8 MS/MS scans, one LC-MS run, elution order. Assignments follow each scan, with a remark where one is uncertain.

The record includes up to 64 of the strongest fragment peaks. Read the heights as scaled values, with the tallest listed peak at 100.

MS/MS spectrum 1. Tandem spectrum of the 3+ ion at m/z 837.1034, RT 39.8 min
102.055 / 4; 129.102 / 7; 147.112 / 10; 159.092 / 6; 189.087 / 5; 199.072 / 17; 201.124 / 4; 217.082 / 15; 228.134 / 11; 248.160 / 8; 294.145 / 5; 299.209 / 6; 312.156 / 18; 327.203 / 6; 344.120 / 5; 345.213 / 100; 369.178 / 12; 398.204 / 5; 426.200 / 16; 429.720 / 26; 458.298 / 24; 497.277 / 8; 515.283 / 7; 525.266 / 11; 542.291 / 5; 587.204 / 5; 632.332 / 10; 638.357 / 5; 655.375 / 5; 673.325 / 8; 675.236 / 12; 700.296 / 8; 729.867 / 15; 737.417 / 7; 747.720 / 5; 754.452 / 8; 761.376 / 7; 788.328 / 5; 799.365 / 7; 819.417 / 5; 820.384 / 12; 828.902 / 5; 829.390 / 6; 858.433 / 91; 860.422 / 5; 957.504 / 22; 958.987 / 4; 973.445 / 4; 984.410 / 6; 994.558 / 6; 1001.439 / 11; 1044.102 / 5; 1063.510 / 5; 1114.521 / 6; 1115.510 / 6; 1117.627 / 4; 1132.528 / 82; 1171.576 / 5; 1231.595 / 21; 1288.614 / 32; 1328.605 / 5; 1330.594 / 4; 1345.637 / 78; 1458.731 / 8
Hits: {"INLSNLVIDGAGGNDVVPETENLR": 0.90}
Bonds covered: 9 of 23; Protein: RagB/SusD domain-containing protein (Celly_0666, F0RB99); Measured neutral mass: 2508.288 Da; Specificity: one end was not made by the enzyme; Residues whose order the peaks leave open: I1-N2, L3-N5, I8-N14, D15-V16, T20-R24
Peak annotations: 858.43 [y7] | 429.72 [y7++] | 957.50 [y8] | 228.13 [b2] | 525.27 [b5-NH3] | 632.33 [y5] | 754.45 [b7] | 737.42 [b7-NH3] | 761.38 [y6] | 327.20 [internal NLV] | 542.29 [b5] | 655.38 [b6] | 1171.58 [y10] | 638.36 [b6-NH3] | 344.12 [internal GGND] | 102.06 [immonium E]

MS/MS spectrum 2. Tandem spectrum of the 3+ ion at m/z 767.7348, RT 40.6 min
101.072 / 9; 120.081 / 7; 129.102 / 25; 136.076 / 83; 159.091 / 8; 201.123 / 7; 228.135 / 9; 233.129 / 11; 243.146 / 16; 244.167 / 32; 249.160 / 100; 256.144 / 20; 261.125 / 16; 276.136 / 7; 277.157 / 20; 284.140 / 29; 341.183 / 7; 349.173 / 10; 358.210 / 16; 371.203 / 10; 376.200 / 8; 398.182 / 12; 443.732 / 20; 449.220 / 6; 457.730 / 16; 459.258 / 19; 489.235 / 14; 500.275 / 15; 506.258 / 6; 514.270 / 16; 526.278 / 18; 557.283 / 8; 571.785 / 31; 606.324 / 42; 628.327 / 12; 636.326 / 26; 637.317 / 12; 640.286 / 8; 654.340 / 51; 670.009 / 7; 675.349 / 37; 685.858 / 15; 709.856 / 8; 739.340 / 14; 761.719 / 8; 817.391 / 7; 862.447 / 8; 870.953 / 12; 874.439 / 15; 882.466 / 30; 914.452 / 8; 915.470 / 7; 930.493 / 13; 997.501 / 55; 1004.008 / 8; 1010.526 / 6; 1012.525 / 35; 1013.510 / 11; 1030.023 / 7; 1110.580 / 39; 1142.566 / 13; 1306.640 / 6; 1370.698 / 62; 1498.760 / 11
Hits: {"LYPWNKQPYLDLYFTNPK at M+1": 0.99}
Bonds covered: 12 of 17; Protein: OmpA/MotB domain protein (Celly_3258, F0RF59); Measured neutral mass: 2300.183 Da (M+1 peak); Residues whose order the peaks leave open: L1-Y2, P3-W4, N5-K6, L12-Y13, P17-K18
Peak annotations: 249.16 [a2] | 136.08 [immonium Y] | 1370.70 [y11] | 997.50 [y8] | 654.34 [internal PWNKQ] | 606.32 [y5] | 1110.58 [y9] | 675.35 [y16+++] | 1012.53 [y16++] | 244.17 [y2] | 882.47 [y7] | 284.14 [internal PW] | 129.10 [y1-H2O] | 256.14 [internal PW-CO] | 277.16 [b2] | 459.26 [y4] | 526.28 [internal PWNK] | 243.15 [internal NK] | 261.13 [internal YP] | 358.21 [y3] | 514.27 [b8++] | 685.86 [y11++] | 489.24 [internal PYLD] | 930.49 [b7] | 637.32 [y10++] | 870.95 [y14++] | 628.33 [y10-H2O++] | 398.18 [internal PWN] | 233.13 [internal YP-CO] | 1498.76 [y12] | 371.20 [internal NKQ] | 101.07 [immonium Q] | 761.72 [p-NH3+++] | 1004.01 [y16-NH3++] | 159.09 [immonium W] | 557.28 [internal WNKQ] | 862.45 [y14-NH3++] | 709.86 [b11++] | 341.18 [y3-NH3] | 120.08 [immonium F] | 1010.53 [b8-NH3]

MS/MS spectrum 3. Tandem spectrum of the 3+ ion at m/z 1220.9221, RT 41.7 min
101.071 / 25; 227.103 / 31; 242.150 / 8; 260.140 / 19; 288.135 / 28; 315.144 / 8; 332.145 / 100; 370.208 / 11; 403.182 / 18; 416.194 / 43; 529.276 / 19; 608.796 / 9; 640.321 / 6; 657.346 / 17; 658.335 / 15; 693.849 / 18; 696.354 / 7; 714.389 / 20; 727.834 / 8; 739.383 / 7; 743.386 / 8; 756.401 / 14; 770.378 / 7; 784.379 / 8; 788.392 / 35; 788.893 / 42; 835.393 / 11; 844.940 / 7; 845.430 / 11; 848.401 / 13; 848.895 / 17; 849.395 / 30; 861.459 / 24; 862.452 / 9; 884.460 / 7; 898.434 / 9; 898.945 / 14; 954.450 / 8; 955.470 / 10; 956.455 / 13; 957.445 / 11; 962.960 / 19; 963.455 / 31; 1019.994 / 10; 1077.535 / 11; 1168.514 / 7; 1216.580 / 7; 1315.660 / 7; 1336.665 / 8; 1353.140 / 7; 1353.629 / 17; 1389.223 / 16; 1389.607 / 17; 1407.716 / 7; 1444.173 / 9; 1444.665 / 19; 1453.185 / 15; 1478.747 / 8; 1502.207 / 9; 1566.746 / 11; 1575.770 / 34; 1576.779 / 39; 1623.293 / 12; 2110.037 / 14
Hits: {"TWQLQVQASDDFNYQFLPSTNVTDFGPGNNKK at M+1": 0.70, "TWQLQVQASDDFN(deam)YQFLPSTNVTDFGPGNNKK": 0.10}
The 1 Da shift has two readings: isotope or deamidation.
Measured neutral mass: 3659.744 Da (M+1 peak)
Peak annotations (top candidate): 416.19 [b3] | 788.89 [y15++ isotope] | 1576.78 [y15 isotope] | 788.39 [y15++] | 1575.77 [y15] | 288.14 [b2] | 101.07 [immonium Q] | 861.46 [y8] | 714.39 [y7] | 1444.67 [y26-NH3++ isotope] | 529.28 [b4] | 260.14 [a2] | 657.35 [b5] | 2110.04 [y19-NH3] | 756.40 [b6] | 370.21 [internal QLQ] | 1077.54 [y10] | 1502.21 [y27++] | 1444.17 [y26-NH3++] | 1478.75 [y14] | 1353.14 [y24++] | 696.35 [y13++] | 884.46 [b7] | 844.94 [y16++] | 739.38 [b6-NH3] | 640.32 [b5-NH3]

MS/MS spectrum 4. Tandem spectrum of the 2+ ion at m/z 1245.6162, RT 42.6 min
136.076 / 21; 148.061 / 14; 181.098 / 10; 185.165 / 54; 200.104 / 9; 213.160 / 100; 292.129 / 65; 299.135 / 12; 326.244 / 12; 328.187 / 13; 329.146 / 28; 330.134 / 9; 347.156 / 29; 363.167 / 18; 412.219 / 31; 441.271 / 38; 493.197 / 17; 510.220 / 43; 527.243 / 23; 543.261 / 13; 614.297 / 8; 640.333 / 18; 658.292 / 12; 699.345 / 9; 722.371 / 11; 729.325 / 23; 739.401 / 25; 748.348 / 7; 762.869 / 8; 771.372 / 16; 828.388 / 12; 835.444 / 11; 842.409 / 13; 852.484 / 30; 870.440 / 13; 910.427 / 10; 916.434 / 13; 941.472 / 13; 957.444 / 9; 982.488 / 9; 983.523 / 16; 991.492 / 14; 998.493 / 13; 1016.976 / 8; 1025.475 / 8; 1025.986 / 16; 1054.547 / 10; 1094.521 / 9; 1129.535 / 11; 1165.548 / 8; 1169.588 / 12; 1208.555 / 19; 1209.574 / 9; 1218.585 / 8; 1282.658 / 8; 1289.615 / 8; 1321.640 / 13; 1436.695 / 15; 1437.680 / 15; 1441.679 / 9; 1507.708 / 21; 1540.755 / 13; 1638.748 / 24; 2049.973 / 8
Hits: {"IVIDPSNLMADINKENNVYQAE": 0.99}
Bonds covered: 13 of 21; Protein: Peptidase M1 membrane alanine aminopeptidase (Celly_1304, F0RH91); Measured neutral mass: 2489.218 Da; Specificity: one end was not made by the enzyme; Residues whose order the peaks leave open: I1-V2, P5-N7, A10-D11, K14-N17, Q20-A21
Peak annotations: 213.16 [b2] | 292.13 [internal YQ] | 185.17 [a2] | 510.22 [y4] | 441.27 [b4] | 412.22 [internal PSNL] | 852.48 [b8] | 347.16 [y3] | 329.15 [y3-H2O] | 739.40 [b7] | 1638.75 [y14] | 1507.71 [y13] | 136.08 [immonium Y] | 1208.56 [y10] | 363.17 [internal YQA] | 493.20 [y4-NH3] | 983.52 [b9] | 148.06 [y1] | 1321.64 [y11] | 941.47 [b17++] | 543.26 [internal PSNLM] | 328.19 [internal VID] | 1169.59 [b11] | 299.14 [internal PSN] | 326.24 [b3] | 722.37 [b7-NH3] | 982.49 [b18-NH3++] | 200.10 [internal QA] | 1094.52 [y9] | 1025.48 [y18++] | 1016.98 [y18-NH3++] | 614.30 [internal PSNLMA] | 2049.97 [y18]

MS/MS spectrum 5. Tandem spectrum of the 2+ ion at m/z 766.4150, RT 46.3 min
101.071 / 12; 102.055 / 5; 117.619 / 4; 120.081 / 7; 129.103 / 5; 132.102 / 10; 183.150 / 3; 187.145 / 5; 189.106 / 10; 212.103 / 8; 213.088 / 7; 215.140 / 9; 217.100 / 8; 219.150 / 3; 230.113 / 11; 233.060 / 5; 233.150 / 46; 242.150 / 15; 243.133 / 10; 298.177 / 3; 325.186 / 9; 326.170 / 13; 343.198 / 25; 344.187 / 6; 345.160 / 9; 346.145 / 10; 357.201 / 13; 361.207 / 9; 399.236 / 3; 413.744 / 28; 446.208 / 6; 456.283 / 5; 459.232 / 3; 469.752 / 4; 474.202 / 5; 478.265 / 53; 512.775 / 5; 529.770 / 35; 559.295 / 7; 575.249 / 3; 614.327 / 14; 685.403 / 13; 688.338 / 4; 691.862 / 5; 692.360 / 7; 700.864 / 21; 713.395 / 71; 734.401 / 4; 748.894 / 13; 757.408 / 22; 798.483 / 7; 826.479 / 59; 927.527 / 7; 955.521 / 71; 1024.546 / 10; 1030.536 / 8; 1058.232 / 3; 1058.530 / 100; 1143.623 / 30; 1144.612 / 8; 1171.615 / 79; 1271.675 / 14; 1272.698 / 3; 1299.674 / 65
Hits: {"RIETNVLECLQTL": 0.90}
Protein: Phosphoribosylaminoimidazole-succinocarboxamide synthase (purC, F0REJ8); Measured neutral mass: 1530.815 Da
Peak annotations: 1058.53 [b9] | 1171.62 [b10] | 955.52 [b8] | 713.40 [b6] | 1299.67 [b11] | 826.48 [b7] | 478.27 [b8++] | 233.15 [y2] | 529.77 [b9++] | 1143.62 [a10] | 413.74 [b7++] | 343.20 [y3-H2O] | 757.41 [p-H2O++] | 700.86 [b12++] | 242.15 [internal LQ] | 1271.68 [a11] | 614.33 [b5] | 685.40 [a6] | 357.20 [b6++] | 101.07 [immonium Q] | 230.11 [internal QT] | 346.15 [internal LEC] | 132.10 [y1] | 243.13 [internal IE] | 189.11 [internal CL-CO] | 361.21 [y3] | 215.14 [y2-H2O] | 345.16 [internal CLQ] | 1030.54 [a9] | 212.10 [internal QT-H2O] | 217.10 [internal CL] | 559.30 [y5-H2O] | 798.48 [a7] | 692.36 [b12-H2O++ isotope] | 927.53 [a8] | 446.21 [internal CLQT] | 233.06 [internal EC] | 102.06 [immonium E] | 691.86 [b12-H2O++] | 474.20 [internal ECLQ] | 456.28 [y4-H2O] | 688.34 [y6-H2O] | 469.75 [b8-NH3++] | 399.24 [b3]

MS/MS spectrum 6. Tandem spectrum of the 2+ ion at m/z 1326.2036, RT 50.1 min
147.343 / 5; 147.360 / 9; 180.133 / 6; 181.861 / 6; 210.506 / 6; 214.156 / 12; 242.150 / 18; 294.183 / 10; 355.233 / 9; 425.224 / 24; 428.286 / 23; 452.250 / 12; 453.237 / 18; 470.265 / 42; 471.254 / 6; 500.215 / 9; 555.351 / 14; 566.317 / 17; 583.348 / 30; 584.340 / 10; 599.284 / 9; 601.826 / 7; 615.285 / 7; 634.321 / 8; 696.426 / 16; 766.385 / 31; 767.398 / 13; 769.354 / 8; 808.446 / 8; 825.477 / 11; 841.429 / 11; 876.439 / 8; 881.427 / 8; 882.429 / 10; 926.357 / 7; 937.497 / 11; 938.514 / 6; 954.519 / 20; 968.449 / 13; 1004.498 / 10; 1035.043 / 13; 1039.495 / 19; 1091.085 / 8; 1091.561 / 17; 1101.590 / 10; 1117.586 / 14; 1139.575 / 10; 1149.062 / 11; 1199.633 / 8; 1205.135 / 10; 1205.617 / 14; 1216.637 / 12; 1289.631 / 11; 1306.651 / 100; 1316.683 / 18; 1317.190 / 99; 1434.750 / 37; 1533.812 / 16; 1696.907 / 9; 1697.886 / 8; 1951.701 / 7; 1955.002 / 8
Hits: {"QIIDILEEYVKPAVASDGGNIMFK at M+1": 0.99}
Bonds covered: 16 of 23; Protein: Nitrogen-fixing NifU domain-containing protein (Celly_1898, F0RCM4); Measured neutral mass: 2650.393 Da (M+1 peak); Residues whose order the peaks leave open: Q1-I2, P12-V14, G18-I21, F23-K24
Peak annotations: 1306.65 [y13] | 1317.19 [p-NH3++] | 470.27 [b4] | 1434.75 [y14] | 766.39 [y7] | 583.35 [b5] | 425.22 [y3] | 954.52 [b8] | 1039.50 [y10] | 453.24 [b4-NH3] | 1316.68 [p-H2O++] | 242.15 [b2] | 566.32 [b5-NH3] | 696.43 [b6] | 1533.81 [y15] | 555.35 [a5] | 1117.59 [b9] | 767.40 [y15++] | 968.45 [y9] | 214.16 [a2] | 1216.64 [b10] | 452.25 [b4-H2O] | 937.50 [b8-NH3] | 825.48 [b7] | 1289.63 [y13-NH3] | 882.43 [y8 isotope] | 1139.58 [y21-H2O++] | 294.18 [y2] | 1205.14 [y22++] | 355.23 [b3] | 1696.91 [y16] | 1091.09 [y20++] | 881.43 [y8] | 1955.00 [y18] | 1199.63 [b10-NH3] | 808.45 [b7-NH3]

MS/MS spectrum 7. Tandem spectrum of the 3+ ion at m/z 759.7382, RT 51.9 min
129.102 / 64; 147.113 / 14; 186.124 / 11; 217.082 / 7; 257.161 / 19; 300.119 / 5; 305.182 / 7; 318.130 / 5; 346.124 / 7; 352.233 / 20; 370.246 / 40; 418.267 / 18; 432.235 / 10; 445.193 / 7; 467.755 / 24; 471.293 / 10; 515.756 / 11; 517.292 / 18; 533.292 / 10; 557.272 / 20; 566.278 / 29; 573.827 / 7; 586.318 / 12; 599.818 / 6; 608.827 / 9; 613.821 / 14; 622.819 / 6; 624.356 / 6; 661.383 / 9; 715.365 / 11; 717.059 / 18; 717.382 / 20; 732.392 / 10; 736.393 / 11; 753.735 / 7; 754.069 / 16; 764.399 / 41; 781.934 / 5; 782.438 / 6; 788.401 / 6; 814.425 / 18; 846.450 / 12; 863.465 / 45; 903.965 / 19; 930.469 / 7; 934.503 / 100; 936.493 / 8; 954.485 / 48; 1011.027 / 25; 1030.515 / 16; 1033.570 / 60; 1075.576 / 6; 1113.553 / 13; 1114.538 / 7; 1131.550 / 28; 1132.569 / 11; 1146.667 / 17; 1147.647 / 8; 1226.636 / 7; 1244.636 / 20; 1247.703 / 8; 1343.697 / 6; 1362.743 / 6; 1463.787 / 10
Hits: {"AGKLTDEVTDTLVAVCKDLSAK": 0.90}
Protein: ATP synthase subunit alpha (atpA, F0RHV5); Measured neutral mass: 2276.193 Da
Peak annotations: 934.50 [y9] | 129.10 [y1-H2O] | 1033.57 [y10] | 954.49 [y18++] | 863.47 [y8] | 764.40 [y7] | 370.25 [b4] | 566.28 [b11++] | 1131.55 [b11] | 1011.03 [y19++] | 467.76 [y9++] | 557.27 [b11-H2O++] | 352.23 [b4-H2O] | 1244.64 [b12] | 903.97 [y17++] | 257.16 [b3] | 418.27 [y4] | 814.43 [b8] | 517.29 [y10++] | 1146.67 [y11] | 754.07 [p-NH3+++] | 1030.52 [b10] | 147.11 [y1] | 613.82 [b12-H2O++] | 1113.55 [b11-H2O] | 586.32 [b6] | 846.45 [y16++] | 515.76 [b10++] | 186.12 [internal GK] | 715.37 [b7] | 432.24 [y8++] | 1463.79 [y14] | 732.39 [y14++] | 533.29 [y5] | 471.29 [b5] | 661.38 [y6] | 1247.70 [y12] | 346.12 [internal TDE] | 753.74 [p-H2O+++] | 1114.54 [b11-NH3] | 217.08 [internal TD] | 305.18 [y3] | 1226.64 [b12-H2O] | 930.47 [b18++] | 573.83 [y11++] | 445.19 [internal TDEV] | 1362.74 [y13] | 1343.70 [b13] | 624.36 [y12++] | 622.82 [b12++] | 782.44 [y15++ isotope] | 300.12 [internal TDT-H2O] | 318.13 [internal TDT] | 781.93 [y15++]

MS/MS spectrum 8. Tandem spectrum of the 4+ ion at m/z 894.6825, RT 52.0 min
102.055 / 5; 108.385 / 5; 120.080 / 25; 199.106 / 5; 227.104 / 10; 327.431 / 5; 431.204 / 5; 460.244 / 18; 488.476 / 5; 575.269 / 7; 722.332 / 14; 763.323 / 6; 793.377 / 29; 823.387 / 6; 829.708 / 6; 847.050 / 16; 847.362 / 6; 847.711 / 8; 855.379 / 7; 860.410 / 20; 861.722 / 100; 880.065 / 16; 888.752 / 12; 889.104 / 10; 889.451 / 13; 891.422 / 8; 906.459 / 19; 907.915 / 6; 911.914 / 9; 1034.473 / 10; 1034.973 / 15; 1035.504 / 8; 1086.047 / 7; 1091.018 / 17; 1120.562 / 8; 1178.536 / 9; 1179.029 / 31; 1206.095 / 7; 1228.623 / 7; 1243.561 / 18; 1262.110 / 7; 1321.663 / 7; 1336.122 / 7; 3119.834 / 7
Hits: {"TSESVSEGHPDKIADQISDALLDNFLAFDPESK": 0.90}
Bonds covered: 9 of 32; Protein: S-adenosylmethionine synthase (metK, F0RD84); Measured neutral mass: 3574.701 Da; Specificity: one end was not made by the enzyme; Residues whose order the peaks leave open: T1-I17, S18-A20, L22-N24, P30-K33
Peak annotations: 793.38 [y7] | 120.08 [immonium F] | 906.46 [y8] | 460.24 [y4] | 1091.02 [b21++] | 1034.97 [b20++ isotope] | 722.33 [y6] | 1034.47 [b20++] | 891.42 [y16++] | 1035.50 [y9-H2O] | 575.27 [y5] | 1262.11 [b24++] | 102.06 [immonium E]

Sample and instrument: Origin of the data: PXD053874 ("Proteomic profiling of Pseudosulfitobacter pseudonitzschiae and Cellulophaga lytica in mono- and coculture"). Species in the dataset: Cellulophaga lytica and Pseudosulfitobacter pseudonitzschiae. Experimental condition: material: cells from agar colonies; medium: RMAR agar (1.2% agar). Peptides were generated by digestion with trypsin. The fragmentation method was HCD, and the measurements were made on Orbitrap Exploris 480.